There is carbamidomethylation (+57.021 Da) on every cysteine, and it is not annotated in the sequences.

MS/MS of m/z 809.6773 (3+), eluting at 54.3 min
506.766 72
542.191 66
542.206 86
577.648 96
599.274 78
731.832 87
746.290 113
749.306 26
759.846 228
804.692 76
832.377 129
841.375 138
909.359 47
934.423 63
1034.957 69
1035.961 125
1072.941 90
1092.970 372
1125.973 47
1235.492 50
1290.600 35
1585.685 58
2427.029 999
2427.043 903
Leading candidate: GWDSNWYGGNDYGDKLAEDHK, probability 90%
Modified residues: none; Elemental formula: C107H143N29O37; Error: -4.1 ppm; Matched intensity: 51%; Bonds covered: 7 of 20; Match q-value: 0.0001; Protein match: Small ribosomal subunit protein uS3 (rpsC, A5FMZ4); Taxon: Flavobacterium johnsoniae; Precursor neutral mass: 2426.010 Da; Residues the ladder does not order: G1-D3, S4-N5, G8-N10, D11-Y12, G13-L16, A17-K21
Annotated peaks: 599.274 = y5; 506.766 = y9^2+; 1290.600 = y11 +DY; 759.846 = y14^2+ +GGN; 841.375 = y15^2+ +Y; 934.423 = y16^2+ +W; 1034.957 = y18^2+ +SN; 746.290 = b6; 909.359 = b7 +Y; 832.377 = y15-H2O^2+; 542.206 = b5-H2O; 2427.029 = prec

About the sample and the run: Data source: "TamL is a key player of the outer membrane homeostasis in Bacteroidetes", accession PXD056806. The analysed material came from Flavobacterium johnsoniae. Experimental condition: medium: CYE medium. Peptides were generated by digestion with trypsin. The peptides were measured on timsTOF Pro.